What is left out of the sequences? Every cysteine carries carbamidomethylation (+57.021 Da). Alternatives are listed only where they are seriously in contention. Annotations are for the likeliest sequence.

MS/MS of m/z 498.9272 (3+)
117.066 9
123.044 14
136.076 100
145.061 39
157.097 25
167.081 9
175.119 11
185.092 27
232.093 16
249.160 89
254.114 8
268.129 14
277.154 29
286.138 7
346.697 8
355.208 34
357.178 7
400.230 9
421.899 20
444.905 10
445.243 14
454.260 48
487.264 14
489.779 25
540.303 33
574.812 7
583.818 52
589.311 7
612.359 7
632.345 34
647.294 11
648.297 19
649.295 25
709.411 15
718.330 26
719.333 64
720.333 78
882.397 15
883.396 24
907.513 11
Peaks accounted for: 175.119 -> y1+ +R; 612.359 -> y5+; 709.411 -> y6+ +P; 355.208 -> y6++; 907.513 -> y8+ +PT; 454.260 -> y8++; 489.779 -> y9++ +A; 540.303 -> y10++ +T; 583.818 -> y11++ +S; 632.345 -> y12++ +P; 421.899 -> y12+++; 145.061 -> b2+ +SG; 232.093 -> b3+ +S; 346.697 -> y6-NH3++; 574.812 -> y11-H2O++; 117.066 -> a2+; 268.129 -> int PST-H2O; 286.138 -> int PST; 357.178 -> int PSTA
ID: SGSPSTAPTPPSRPR, probability 99%
Mods: none | Chemical formula: C62H103N21O22 | Calculated mass: 1493.7587 Da | Precursor mass error: +0.7 ppm | Explained intensity: 39% | Source protein: Uncharacterized protein (LtaPh_0202800, A0A640K837) | Organism: Leishmania tarentolae | Precursor neutral mass: 1493.760 Da
Probably co-isolated: LYACSPQR, charge 2, m/z 497.74; its peaks: 277.154 -> b2+; 400.230 -> y3+; 487.264 -> y4+; 647.294 -> y5+; 718.330 -> y6+

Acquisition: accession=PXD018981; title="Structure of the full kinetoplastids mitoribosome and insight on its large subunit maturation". The study covers Leishmania tarentolae and Trypanosoma cruzi cruzi. enzyme=trypsin. Acquisition details: instrument Q Exactive, fragmentation HCD.